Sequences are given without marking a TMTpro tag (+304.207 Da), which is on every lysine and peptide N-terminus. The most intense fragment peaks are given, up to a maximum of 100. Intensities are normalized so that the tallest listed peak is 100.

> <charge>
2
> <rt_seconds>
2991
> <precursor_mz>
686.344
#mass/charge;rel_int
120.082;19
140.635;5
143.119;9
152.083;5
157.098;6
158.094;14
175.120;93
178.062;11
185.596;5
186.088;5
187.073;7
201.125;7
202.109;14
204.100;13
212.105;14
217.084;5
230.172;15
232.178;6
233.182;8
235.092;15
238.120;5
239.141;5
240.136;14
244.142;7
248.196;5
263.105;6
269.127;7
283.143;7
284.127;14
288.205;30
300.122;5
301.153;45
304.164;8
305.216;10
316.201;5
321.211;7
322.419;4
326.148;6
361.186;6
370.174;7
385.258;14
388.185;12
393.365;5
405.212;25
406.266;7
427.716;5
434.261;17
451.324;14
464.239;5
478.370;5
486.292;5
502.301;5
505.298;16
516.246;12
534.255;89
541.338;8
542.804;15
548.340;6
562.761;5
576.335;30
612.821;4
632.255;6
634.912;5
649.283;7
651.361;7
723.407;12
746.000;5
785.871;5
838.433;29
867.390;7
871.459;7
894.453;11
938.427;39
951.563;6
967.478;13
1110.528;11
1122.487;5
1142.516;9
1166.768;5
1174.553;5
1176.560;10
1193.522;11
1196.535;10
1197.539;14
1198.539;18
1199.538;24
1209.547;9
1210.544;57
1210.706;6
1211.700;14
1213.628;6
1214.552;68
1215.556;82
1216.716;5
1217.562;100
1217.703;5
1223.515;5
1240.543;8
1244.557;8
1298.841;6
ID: EAAFDETER
How sure: 0.99
Elemental formula: C52[13C]7H91N13[15N]2O22
Theoretical neutral mass: 1370.6639 Da
Share of listed intensity explained: 33%
From protein: Antiviral innate immune response receptor RIG-I (Rigi, Q6Q899)
Precursor neutral mass: 1370.673 Da
Order not fixed by the main ion series: none
Ion assignments:
175.12: y(1)
304.16: y(2)
405.21: y(3)
534.26: y(4)
649.28: y(5)
867.39: y(7)
938.43: y(8)
434.26: b(1)
505.30: b(2)
576.34: b(3)
723.41: b(4)
838.43: b(5)
967.48: b(6)
158.09: y(1)-NH3
388.19: y(3)-NH3
516.25: y(4)-H2O
632.26: y(5)-NH3
406.27: a(1)
548.34: a(3)
120.08: immonium F
305.22: whole tag

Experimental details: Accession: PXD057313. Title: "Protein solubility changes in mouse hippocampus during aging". The sample analysed here came from Mus musculus. Conditions of this sample: run type: fraction series; material: hippocampus; fraction: 13. Proteins were digested with trypsin. The measurements used Orbitrap Exploris 480 as the mass spectrometer and HCD for fragmentation.